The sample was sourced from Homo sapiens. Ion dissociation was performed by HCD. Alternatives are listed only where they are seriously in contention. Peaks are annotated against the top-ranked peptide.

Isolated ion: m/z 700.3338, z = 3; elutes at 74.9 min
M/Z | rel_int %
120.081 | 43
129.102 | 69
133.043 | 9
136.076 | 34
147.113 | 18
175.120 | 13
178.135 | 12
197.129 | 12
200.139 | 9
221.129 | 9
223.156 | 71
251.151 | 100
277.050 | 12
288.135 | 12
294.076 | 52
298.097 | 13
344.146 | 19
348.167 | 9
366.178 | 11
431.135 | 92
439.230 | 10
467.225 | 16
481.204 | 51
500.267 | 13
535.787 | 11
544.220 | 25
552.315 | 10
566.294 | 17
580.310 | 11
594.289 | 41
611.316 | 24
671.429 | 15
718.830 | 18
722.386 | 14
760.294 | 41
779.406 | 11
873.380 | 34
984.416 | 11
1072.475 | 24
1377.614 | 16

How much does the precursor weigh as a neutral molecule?
By the relation M = (m/z − 1.00728) × 3, M is 2097.980 Da.

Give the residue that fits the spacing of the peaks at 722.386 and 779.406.
Observed difference: 57.020. Matching residue: glycine (G). Residue mass: 57.021.

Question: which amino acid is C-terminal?
Aspartate (D).

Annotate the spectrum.
251.151  b2+
431.135  y3+
223.156  a2+
294.076  y2+
481.204  b4+
120.081  immonium F
594.289  b5+
760.294  y6+
873.380  y7+
544.220  y4+
1072.475  y9+
344.146  int. LDD
566.294  a5+
467.225  int. SELH
1377.614  y12+
722.386  b6+
298.097  int. HC(cam)
984.416  y8-NH3+
779.406  b7+
366.178  b3+
348.167  b3-H2O+
133.043  immonium C(cam)

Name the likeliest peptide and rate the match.
HLDDLKGTFAQLSELHC(cam)D, near certain, 99%

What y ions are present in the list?
y2, y3, y4, y6, y7, y9 and y12.

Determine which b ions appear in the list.
b2, b3, b4, b5, b6 and b7.

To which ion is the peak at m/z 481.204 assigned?
It is b4+ at m/z 481.204: the first 4 residues (HLDD), charge 1+.

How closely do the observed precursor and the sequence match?
With a calculated m/z of 700.3336, the error comes to +0.3 ppm.